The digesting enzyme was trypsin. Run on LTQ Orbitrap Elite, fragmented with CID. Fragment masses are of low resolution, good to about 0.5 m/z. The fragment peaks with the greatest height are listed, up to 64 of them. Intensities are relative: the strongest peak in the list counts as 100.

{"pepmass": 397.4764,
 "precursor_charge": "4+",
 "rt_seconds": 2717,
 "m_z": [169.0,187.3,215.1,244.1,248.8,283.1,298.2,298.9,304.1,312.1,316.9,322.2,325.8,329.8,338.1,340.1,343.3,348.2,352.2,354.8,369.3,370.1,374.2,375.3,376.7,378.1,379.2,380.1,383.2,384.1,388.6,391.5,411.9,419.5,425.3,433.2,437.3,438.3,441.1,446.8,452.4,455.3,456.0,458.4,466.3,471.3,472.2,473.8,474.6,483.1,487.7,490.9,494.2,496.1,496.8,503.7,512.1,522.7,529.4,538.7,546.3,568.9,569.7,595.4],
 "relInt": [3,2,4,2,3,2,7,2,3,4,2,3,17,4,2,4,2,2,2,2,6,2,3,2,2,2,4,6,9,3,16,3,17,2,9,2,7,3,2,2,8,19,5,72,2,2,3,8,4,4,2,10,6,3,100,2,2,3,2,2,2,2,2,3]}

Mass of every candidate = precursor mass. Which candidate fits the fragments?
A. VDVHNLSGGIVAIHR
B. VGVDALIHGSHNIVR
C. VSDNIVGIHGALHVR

VDVHNLSGGIVAIHR, listed as A. b and y ions matched in the spectrum: 21 for A, 4 for B and 8 for C.

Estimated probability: 99%
Peak labels: y2 (312.1), y3 (425.3), y5 (595.4), y9^2 (455.3), y13^3 (458.4), b2 (215.1), y13-H2O^3 (452.4), b7^2 or y7^2 (383.2), y8^2 or b8^2 (411.9), b10^2 or y14^3 (496.8)